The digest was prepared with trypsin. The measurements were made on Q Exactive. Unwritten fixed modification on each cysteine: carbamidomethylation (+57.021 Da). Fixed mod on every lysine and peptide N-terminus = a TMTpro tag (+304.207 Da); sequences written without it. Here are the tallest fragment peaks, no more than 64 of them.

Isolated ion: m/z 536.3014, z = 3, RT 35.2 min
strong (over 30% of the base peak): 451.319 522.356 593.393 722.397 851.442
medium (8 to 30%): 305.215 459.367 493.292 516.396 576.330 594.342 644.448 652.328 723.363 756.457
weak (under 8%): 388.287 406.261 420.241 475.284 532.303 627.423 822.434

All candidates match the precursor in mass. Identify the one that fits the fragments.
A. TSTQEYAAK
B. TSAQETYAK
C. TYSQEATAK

A = TSTQEYAAK. Compare the matched b and y ions: 9 for A, 4 for B and 3 for C.

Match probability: 99%
Labelled peaks:
305.22,intact tag
406.26,b1
451.32,y1
475.28,b2-18
493.29,b2
522.36,y2
576.33,b3-18
593.39,y3
594.34,b3
722.40,b4
756.46,y4
851.44,b5